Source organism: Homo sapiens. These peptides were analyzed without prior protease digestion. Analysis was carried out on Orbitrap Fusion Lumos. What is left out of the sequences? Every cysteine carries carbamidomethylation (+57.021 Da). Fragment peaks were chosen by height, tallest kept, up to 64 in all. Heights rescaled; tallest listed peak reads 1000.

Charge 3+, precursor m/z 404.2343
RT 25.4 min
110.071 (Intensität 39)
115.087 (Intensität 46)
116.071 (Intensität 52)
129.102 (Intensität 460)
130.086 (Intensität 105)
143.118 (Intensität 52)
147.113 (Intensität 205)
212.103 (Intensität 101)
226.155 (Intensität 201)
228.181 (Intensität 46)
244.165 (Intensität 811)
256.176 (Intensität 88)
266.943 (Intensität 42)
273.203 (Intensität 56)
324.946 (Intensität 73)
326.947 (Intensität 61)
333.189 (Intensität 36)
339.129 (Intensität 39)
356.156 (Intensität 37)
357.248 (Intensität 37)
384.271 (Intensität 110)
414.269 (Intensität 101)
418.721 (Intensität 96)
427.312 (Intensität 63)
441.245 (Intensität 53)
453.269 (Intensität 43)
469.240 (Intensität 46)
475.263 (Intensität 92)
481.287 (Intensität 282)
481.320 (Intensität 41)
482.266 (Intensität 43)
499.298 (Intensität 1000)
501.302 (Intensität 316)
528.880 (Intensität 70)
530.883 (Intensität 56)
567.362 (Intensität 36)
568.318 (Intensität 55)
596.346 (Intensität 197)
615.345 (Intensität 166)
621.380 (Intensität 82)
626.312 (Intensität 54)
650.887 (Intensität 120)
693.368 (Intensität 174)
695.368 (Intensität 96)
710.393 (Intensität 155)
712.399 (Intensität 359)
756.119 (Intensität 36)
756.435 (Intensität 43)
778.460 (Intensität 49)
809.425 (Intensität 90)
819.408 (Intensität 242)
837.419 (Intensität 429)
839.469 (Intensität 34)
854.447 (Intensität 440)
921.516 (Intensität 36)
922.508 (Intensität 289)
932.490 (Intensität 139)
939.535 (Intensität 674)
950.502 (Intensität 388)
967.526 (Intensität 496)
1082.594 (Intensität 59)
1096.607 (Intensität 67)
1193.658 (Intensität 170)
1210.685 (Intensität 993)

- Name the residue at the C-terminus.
  Lysine [K].

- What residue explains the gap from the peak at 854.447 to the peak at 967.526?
  They sit 113.079 apart, and that matches leucine or isoleucine (L/I) (residue mass 113.084).

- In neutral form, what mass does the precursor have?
  Neutral mass: 1209.681 Da; formula: (m/z − 1.00728) × 3.

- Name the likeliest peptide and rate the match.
  RVKDPNSGLPK
ID confidence: secure

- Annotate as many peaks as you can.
  129.102 y1-H2O
130.086 y1-NH3
147.113 y1
212.103 int PN
226.155 y2-H2O
228.181 a2
244.165 y2
256.176 b2
356.156 int PNSG
357.248 y3
384.271 b3
414.269 y4
418.721 b8-H2O^2
469.240 int PNSGL
475.263 b9-H2O^2
481.287 b4-H2O
482.266 b4-NH3
499.298 b4
501.302 y5
596.346 b5
615.345 y6
693.368 b6-NH3
695.368 y7-NH3
710.393 b6
712.399 y7
837.419 b8-NH3
854.447 b8
939.535 a9
950.502 b9-NH3
967.526 b9
1210.685 p

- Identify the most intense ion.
  That peak, m/z 499.298, is b4: the first 4 residues (RVKD), charge 1+.

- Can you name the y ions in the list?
  y1, y2, y3, y4, y5, y6 and y7.

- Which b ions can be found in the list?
  b2, b3, b4, b5, b6, b8 and b9.

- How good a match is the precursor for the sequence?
  Since the calculated m/z is 404.2349, the error works out to -1.6 ppm.